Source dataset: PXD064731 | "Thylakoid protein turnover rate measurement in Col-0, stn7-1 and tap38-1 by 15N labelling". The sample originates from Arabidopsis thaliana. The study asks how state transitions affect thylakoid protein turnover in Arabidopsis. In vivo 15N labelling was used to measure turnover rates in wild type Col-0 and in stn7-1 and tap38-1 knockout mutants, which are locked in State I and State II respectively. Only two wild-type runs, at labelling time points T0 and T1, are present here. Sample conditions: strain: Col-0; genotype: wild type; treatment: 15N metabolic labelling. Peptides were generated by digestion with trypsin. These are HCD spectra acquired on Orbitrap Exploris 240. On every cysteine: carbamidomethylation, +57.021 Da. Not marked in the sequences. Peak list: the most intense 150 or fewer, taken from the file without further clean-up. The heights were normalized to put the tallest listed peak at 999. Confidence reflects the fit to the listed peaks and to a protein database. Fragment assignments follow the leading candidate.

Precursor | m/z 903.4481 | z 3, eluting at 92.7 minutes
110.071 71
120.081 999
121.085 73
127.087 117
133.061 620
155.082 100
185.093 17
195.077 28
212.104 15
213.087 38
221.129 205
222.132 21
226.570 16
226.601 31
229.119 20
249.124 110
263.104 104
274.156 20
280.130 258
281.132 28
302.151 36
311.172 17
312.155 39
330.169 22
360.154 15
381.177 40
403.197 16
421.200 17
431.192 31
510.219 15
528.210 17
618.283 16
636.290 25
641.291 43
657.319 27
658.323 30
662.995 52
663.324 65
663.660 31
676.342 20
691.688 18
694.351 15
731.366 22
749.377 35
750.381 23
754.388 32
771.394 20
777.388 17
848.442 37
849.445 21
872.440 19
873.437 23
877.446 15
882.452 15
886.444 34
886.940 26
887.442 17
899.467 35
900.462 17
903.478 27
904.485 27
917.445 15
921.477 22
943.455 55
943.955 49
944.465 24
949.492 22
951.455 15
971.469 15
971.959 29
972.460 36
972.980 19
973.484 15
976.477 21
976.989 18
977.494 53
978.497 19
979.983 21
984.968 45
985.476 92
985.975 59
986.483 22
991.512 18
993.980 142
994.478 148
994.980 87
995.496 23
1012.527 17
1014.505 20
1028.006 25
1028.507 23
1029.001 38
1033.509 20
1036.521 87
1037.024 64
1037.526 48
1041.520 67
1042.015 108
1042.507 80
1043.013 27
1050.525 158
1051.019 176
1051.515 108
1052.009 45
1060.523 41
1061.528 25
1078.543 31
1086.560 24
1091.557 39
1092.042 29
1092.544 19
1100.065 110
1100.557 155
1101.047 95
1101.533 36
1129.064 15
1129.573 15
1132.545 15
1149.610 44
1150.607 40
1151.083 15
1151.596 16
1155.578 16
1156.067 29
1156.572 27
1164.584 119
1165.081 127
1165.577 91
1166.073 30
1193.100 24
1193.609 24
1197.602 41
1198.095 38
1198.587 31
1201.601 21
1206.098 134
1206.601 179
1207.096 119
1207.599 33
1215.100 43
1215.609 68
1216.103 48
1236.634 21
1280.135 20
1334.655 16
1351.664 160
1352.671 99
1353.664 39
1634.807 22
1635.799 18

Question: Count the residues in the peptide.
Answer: 23 amino acid residues.

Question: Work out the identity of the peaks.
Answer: y1 = 133.06 | y2 = 280.13 | y3 = 381.18 | y4 = 510.22 | b2 = 155.08 | b3 = 302.15 | b4 = 431.19 | b6 = 658.32 | b7 = 771.39 | b8 = 899.47 | b9 = 1036.52 | b10 = 1149.61 | b11 = 1236.63 | b12 = 1351.66 | b12^2 = 676.34 | b14 = 1634.81 | b15^2 = 886.44 | b16^2 = 943.46 | b17^2 = 993.98 | b18^2 = 1050.53 | b19^2 = 1100.07 | b20^2 = 1164.58 | b21^2 = 1215.10 | y2-NH3 = 263.10 | b5-NH3 = 528.21 | b6-NH3 = 641.29 | b7-NH3 = 754.39 | b8-NH3 = 882.45 | b12-NH3 = 1334.66 | b17-H2O^2 = 984.97 | b17-NH3^2 = 985.48 | b18-H2O^2 = 1041.52 | b18-NH3^2 = 1042.02 | b19-NH3^2 = 1091.56 | b20-H2O^2 = 1155.58 | b20-NH3^2 = 1156.07 | b21-H2O^2 = 1206.10 | b22-NH3^2 = 1280.14 | a2 = 127.09 | a3 = 274.16 | a4 = 403.20 | int. DP-CO = 185.09 | int. DP = 213.09 | int. TF-CO = 221.13 | int. VQ[Deamidated] = 229.12 | int. TF = 249.12 | int. VQ[Deamidated]T-H2O = 312.16 | int. VQ[Deamidated]T = 330.17 | int. PWH = 421.20 | int. PWHNT = 636.29 | int. PWHNTI = 749.38 | imm. H = 110.07 | imm. F = 120.08 | imm. F+i = 121.09 | int. TF-CO+i = 222.13 | y2+i = 281.13 | int. PWHNTI+i = 750.38 | b15^2+i = 886.94 | b15^2+2i = 887.44 | b16^2+i = 943.96 | b16^2+2i = 944.47 | b17-NH3^2+i = 985.98 | b17-NH3^2+2i = 986.48 | b17^2+i = 994.48 | b17^2+2i = 994.98 | b9+i = 1037.53 | b18^2+i = 1051.02 | b18^2+2i = 1051.52 | b18^2+3i = 1052.01 | b10+i = 1150.61 | b20-NH3^2+i = 1156.57 | b20^2+i = 1165.08 | b20^2+2i = 1165.58 | b20^2+3i = 1166.07 | b21-H2O^2+i = 1206.60 | b21-H2O^2+2i = 1207.10 | b21-H2O^2+3i = 1207.60 | b21^2+i = 1215.61 | b21^2+2i = 1216.10 | b12+i = 1352.67 | b12+2i = 1353.66 | b14+i = 1635.80

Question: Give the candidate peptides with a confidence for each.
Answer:
1) GPFENLLQHLSDPWHNTIVQ[Deamidated]TFN - high, 99%

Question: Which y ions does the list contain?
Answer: y1, y2, y3 and y4.

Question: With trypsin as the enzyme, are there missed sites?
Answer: Count: 0.

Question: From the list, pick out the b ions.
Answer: b2, b3, b4, b6, b7, b8, b9, b10, b11, b12, b14, b15, b16, b17, b18, b19, b20 and b21.

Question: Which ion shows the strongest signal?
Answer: What appears at m/z 120.081 is imm. F, namely the immonium ion of phenylalanine.